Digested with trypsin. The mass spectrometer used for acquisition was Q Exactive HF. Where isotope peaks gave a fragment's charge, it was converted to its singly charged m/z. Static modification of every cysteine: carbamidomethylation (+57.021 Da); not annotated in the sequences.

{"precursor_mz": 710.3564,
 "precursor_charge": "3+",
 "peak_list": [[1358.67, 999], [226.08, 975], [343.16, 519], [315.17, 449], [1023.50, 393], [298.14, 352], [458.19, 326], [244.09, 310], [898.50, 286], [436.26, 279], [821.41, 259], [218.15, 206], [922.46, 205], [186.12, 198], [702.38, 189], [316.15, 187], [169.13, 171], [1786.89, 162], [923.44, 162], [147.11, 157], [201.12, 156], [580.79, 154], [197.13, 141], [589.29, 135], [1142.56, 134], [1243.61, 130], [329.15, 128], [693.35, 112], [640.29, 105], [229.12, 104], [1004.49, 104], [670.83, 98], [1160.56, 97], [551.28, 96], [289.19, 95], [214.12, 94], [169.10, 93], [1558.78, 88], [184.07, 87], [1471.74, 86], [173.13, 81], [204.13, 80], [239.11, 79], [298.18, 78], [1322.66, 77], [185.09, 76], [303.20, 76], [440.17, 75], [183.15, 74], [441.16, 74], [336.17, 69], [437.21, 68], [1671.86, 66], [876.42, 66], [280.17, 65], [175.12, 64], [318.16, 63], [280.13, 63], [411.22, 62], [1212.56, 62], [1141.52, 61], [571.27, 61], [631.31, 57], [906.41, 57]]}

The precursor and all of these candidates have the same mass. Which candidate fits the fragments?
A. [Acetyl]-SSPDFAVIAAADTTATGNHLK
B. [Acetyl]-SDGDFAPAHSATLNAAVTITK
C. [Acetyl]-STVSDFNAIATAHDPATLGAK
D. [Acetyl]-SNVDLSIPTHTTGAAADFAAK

[Acetyl]-SNVDLSIPTHTTGAAADFAAK, labeled D.

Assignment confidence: confident
Peak identities: y1 at 147.11, y2 at 218.15, y3 at 289.19, y4 at 436.26, y5 at 551.28, y7 at 693.35, y9 at 821.41, y10 at 922.46, y11 at 1023.50, y12 at 1160.56, y12^2 at 580.79, y13^2 at 631.31, y14 at 1358.67, y15 at 1471.74, y16 at 1558.78, y17 at 1671.86, y18 at 1786.89, b2 at 244.09, b3 at 343.16, b4 at 458.19, b5 at 571.27, y2-17 at 201.12, y12-18 at 1142.56, y13-18 at 1243.61, y14-18^2 at 670.83, b2-18 at 226.08, b4-17 at 441.16, b6-18 at 640.29, a3 at 315.17, internal NV-28 at 186.12, internal NV at 214.12, internal DL at 229.12, internal TH at 239.11, internal SIP-18 at 280.17, internal SIP at 298.18, internal PTH-18 at 318.16, internal NVD at 329.15, internal PTH at 336.17